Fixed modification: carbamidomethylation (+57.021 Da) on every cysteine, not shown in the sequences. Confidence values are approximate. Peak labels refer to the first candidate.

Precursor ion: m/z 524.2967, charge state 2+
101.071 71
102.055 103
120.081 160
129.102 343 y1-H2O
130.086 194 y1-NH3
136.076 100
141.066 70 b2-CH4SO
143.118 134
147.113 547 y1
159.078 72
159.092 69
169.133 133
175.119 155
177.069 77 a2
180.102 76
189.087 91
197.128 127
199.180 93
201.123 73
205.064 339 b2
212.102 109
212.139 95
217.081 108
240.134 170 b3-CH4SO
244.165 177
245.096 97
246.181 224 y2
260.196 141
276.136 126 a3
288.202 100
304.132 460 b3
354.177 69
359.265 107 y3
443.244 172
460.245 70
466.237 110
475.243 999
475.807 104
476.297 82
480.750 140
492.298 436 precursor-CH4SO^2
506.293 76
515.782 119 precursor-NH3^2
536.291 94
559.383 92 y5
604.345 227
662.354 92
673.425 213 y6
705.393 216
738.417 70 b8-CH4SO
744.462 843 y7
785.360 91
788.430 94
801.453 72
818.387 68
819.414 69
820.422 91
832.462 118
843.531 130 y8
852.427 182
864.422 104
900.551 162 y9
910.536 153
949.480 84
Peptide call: M[Oxidation]GVANSILVK
Confidence: confident
Molecular formula: C45H82N12O14S
Calculated monoisotopic mass: 1046.5794 Da
Precursor mass error: -0.5 ppm
Share of listed intensity explained: 45%
Bond coverage: 8 of 9
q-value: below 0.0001
Probable second peptide in the scan: VPM[Oxidation]TPGGFVK (2+), giving b2 197.128, y6 604.345, y7 705.393, y8 852.427, y9 949.480

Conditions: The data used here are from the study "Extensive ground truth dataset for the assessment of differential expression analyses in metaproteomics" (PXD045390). Digestion of the proteins employed trypsin. Instrument: Orbitrap Exploris 480; fragmentation: HCD.